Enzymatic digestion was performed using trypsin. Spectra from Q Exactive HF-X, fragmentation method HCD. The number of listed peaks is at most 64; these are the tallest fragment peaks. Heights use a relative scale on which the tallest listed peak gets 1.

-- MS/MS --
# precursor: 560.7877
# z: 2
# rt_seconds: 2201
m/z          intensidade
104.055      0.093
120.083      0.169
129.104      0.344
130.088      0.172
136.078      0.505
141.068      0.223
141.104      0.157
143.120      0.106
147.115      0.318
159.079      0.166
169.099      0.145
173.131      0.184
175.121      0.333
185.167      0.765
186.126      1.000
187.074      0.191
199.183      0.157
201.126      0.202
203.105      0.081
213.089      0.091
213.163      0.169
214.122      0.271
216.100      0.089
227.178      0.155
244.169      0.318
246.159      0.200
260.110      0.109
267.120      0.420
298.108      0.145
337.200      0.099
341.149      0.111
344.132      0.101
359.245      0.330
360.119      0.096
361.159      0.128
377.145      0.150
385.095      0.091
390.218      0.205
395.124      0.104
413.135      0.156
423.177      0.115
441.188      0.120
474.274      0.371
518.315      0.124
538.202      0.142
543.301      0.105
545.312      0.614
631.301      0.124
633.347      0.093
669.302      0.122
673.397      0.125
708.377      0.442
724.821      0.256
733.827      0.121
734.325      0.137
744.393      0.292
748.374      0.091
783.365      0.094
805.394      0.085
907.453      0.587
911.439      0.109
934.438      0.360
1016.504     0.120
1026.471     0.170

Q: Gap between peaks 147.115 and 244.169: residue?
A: The match is proline (P): gap 97.054, residue mass 97.053.

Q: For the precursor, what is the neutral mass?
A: 1119.561 Da, i.e. (m/z − 1.00728) × 2.

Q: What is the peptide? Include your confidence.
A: NVYLEEEPK - near certain, 98%

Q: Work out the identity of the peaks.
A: 129.104 is y1-18, 130.088 is y1-17, 136.078 is Y immonium, 147.115 is y1, 186.126 is a2, 214.122 is b2, 244.169 is y2, 631.301 is y5, 744.393 is y6, 907.453 is y7

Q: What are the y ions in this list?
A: y1, y2, y5, y6 and y7.

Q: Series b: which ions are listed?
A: b2.